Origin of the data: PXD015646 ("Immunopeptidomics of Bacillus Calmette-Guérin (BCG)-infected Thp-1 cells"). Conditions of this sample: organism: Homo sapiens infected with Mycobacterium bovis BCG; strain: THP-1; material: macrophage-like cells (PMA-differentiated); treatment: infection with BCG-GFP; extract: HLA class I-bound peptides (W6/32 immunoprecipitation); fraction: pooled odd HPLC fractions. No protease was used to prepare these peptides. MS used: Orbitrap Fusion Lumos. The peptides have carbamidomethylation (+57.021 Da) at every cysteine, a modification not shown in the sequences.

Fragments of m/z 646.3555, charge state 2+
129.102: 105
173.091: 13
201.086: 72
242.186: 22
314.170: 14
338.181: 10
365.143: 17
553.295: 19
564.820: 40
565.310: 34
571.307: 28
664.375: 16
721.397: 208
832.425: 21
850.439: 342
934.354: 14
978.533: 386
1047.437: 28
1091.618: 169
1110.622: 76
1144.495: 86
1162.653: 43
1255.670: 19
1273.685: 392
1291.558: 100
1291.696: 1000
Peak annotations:
338.18	y2 +RY
565.31	y4 +NI
664.38	y5 +V
721.40	y6 +G
850.44	y7 +E
978.53	y8 +K
1091.62	y9 +I
1162.65	y10 +A
201.09	b2 +EA
314.17	b3 +I
571.31	b5 +KE
1110.62	b10
832.43	y7-H2O
553.30	b5-H2O
173.09	a2
1291.70	p
242.19	int. IK
Rank 1: EAIKEGVNIRY - 0.99
Elemental formula: C57H94N16O18 | Monoisotopic mass: 1290.6932 Da | Mass error: +2.5 ppm | Explained intensity: 76% | Bonds covered: 9 of 10 | Neutral mass: 1290.696 Da | Order not fixed by the main ion series: N8-I9